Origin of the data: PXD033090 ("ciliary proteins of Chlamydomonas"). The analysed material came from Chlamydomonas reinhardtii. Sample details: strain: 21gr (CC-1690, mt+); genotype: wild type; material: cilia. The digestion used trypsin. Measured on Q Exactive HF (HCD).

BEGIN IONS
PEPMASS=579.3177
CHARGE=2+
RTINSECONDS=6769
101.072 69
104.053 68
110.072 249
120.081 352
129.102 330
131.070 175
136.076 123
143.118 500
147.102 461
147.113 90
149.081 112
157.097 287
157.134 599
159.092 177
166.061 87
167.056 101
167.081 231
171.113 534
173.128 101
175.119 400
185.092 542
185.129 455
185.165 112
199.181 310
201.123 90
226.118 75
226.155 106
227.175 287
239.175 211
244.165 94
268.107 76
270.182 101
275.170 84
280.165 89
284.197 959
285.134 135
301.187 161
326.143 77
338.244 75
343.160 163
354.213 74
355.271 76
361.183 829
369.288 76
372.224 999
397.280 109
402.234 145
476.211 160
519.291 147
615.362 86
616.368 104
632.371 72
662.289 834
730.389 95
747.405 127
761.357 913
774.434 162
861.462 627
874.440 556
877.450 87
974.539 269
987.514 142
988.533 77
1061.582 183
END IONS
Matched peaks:
- 175.119: y1
- 361.183: y3
- 476.211: y4
- 662.289: y5
- 761.357: y6
- 874.440: y7
- 171.113: b2
- 284.197: b3
- 397.280: b4
- 143.118: a2
- 369.288: a4
- 159.092: immonium W
Proposed sequence: GLLLVWDGER
P(correct): 99%
Modified residues: none
Formula: C53H84N14O15
Calculated monoisotopic mass: 1156.6241 Da
Share of listed intensity explained: 37%
Bond coverage: 7 of 9
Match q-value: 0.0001